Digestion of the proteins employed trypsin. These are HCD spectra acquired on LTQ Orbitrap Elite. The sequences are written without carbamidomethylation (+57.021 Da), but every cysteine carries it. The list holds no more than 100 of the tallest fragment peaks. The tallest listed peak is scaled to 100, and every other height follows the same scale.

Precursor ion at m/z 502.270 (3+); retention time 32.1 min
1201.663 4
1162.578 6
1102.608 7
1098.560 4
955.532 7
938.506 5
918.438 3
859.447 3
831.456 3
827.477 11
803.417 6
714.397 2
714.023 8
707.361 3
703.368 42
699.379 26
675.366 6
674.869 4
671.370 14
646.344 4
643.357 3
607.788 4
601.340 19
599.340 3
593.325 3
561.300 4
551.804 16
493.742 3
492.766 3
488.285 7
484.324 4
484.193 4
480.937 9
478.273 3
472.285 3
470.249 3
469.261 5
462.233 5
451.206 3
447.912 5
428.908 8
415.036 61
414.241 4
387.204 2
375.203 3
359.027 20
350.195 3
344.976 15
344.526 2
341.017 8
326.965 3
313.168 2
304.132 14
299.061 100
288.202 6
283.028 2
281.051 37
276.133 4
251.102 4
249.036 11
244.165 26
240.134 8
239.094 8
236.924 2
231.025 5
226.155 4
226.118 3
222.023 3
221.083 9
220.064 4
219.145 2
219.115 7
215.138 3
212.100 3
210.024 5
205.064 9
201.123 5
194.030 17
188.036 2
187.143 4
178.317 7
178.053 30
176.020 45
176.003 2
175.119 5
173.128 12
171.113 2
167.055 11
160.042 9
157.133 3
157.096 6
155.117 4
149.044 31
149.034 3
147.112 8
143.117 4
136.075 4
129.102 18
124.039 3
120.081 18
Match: VGM[+15.9949]VFQKPNPFPK
Probability correct: 0.99
Modifications: oxidation on M3
Chemical formula: C71H109N17O17S
Monoisotopic mass: 1503.7908 Da
Matched intensity: 30%
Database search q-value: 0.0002
Observed mass: 1503.788 Da
Order not fixed by the main ion series: P8-N9, P10-F11
Fragment matches:
y1	147.112
y2	244.165
y4	488.285
y6	699.379
y6^2	350.195
y7	827.477
y7^2	414.241
y8	955.532
y8^2	478.273
y9	1102.608
y9^2	551.804
y10	1201.663
y10^2	601.340
y12^2	703.368
b2	157.096
b3	304.132
y2-H2O	226.155
y8-NH3	938.506
y12-CH4SO^2	671.370
b3-CH4SO	240.134
a2	129.102
a3	276.133
precursor-CH4SO^3	480.937
internal VFQ	375.203
Imm-F	120.081